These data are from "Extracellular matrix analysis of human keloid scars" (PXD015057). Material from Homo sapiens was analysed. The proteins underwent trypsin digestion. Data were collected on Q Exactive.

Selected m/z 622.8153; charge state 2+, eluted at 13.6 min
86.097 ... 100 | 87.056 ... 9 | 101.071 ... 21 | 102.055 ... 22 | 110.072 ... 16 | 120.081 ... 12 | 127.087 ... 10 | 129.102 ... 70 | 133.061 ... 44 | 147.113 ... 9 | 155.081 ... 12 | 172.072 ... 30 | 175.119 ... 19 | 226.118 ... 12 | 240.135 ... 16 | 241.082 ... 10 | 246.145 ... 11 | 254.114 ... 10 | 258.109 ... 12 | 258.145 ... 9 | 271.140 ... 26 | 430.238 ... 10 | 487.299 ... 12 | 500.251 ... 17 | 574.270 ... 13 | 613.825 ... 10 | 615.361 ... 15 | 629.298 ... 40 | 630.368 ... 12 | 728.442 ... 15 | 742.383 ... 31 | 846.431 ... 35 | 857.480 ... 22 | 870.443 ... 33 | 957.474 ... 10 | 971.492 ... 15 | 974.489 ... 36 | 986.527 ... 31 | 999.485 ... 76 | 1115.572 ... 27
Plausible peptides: {"NGVQSESLGTPR": "99%"}
Modifications: none; Elemental formula: C50H85N17O20; Calculated mass: 1243.6157 Da; Mass error: +0.3 ppm; Share of listed intensity explained: 36%; Backbone bonds with an ion: 5 of 11; Protein's organism: Homo sapiens; Observed mass: 1243.616 Da; Order not shown by the fragments: N1-G2, S5-L8, G9-P11
Interpreted peaks:
immonium L/I	86.097
y_9	974.489
y_8	846.431
b_2	172.072
b_3	271.140
immonium E	102.055
immonium Q	101.071
y_1	175.119
internal SLG-H2O	240.135
b_3-NH3	254.114
y_4	430.238
a_1	87.056
internal SLG	258.145